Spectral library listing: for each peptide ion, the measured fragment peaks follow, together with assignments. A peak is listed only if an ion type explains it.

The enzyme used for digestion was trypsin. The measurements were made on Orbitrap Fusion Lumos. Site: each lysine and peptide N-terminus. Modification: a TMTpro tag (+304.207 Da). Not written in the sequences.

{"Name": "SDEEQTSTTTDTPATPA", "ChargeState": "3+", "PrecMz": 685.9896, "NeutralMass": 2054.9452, "mz_array": [187.108, 270.145, 288.155, 305.215, 392.246, 507.271, 636.314, 765.357, 893.422, 994.462], "intensity_array": [10000, 2519, 1043, 887, 1639, 1004, 3749, 4868, 3732, 1856], "label": ["y2", "y3-H2O", "y3", "whole tag", "b1", "b2", "b3", "b4", "b5", "b6"]}
Posterior probability: 99%

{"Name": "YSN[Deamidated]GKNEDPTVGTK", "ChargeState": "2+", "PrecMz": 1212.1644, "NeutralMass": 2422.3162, "mz_array": [305.214, 451.320, 468.277, 552.366, 555.310, 609.389, 670.336, 708.457, 759.389, 858.439, 877.500, 888.546, 906.557, 907.971, 935.010, 978.528, 1021.584, 1159.659, 1203.159, 1264.663, 1273.706, 1402.745, 1517.771, 1715.873, 1753.991, 1814.934], "intensity_array": [796, 1738, 1258, 769, 794, 4791, 4292, 1179, 1567, 390, 3372, 700, 10000, 444, 542, 588, 783, 705, 1729, 538, 607, 865, 6612, 392, 1609, 685], "label": ["whole tag", "y1", "b1", "y2", "b2", "y3", "b3", "y4", "b8²⁺", "b10²⁺", "y11²⁺", "y6-H2O", "y6", "b11²⁺", "y12²⁺", "y13²⁺", "y7", "b5", "precursor-H2O²⁺", "y9", "b6", "b7", "b8", "b10", "y11", "b11"]}
Posterior probability: 99%

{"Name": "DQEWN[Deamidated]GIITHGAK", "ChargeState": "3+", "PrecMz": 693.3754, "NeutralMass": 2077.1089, "mz_array": [110.071, 239.114, 302.113, 305.214, 358.721, 409.245, 420.241, 451.319, 522.354, 548.299, 579.376, 677.339, 716.434, 778.885, 817.482, 863.420, 930.563, 978.449, 1035.465, 1120.559, 1148.552, 1261.636, 1344.670, 1362.691], "intensity_array": [2571, 930, 619, 1287, 4268, 1567, 1837, 4780, 1985, 1129, 10000, 5078, 4673, 1238, 3120, 717, 1113, 3252, 8062, 1153, 4631, 1444, 764, 757], "label": ["imm. H", "internal-TH", "internal-WN[Deamidated]", "whole tag", "y4²⁺", "y5²⁺", "b1", "y1", "y2", "b2", "y3", "b3", "y4", "b11²⁺", "y5", "b4", "y6", "b5", "b6", "a7", "b7", "b8", "b9-H2O", "b9"]}
Posterior probability: 99%

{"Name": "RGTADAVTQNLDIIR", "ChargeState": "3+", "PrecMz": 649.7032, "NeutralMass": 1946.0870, "mz_array": [288.119, 305.214, 401.287, 403.228, 438.747, 488.281, 538.807, 602.835, 644.029, 659.855, 743.441, 773.910, 871.498, 972.548], "intensity_array": [2652, 2144, 3905, 10000, 3042, 2409, 1418, 1615, 2313, 2250, 2121, 4551, 2184, 4027], "label": ["internal-TAD", "whole tag", "y3", "b5²⁺", "b6²⁺", "b7²⁺", "b8²⁺", "b9²⁺", "precursor-NH3³⁺", "b10²⁺", "y6", "b12²⁺", "y7", "y8"]}
Posterior probability: 99%

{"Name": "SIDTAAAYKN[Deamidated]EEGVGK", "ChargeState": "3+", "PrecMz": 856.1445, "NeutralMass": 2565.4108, "mz_array": [392.245, 451.320, 508.340, 620.357, 664.432, 721.405, 765.443, 792.440, 793.476, 816.954, 822.958, 852.478, 863.474, 887.990, 922.512, 934.519, 951.996, 974.037, 980.507, 1030.035, 1037.547, 1632.904, 1774.953], "intensity_array": [3560, 6606, 9257, 7898, 10000, 3781, 3832, 5618, 4005, 3774, 5323, 3501, 5364, 3860, 8249, 5257, 4537, 5094, 2954, 2651, 3995, 2471, 2758], "label": ["b1", "y1", "y2", "b3", "y4", "b4", "b9²⁺", "b5", "y5", "y9²⁺", "b10²⁺", "y10²⁺", "b6", "y11²⁺", "y6", "b7", "b12²⁺", "y13²⁺", "b13²⁺", "b14²⁺", "y7", "y9", "y11"]}
Posterior probability: 99%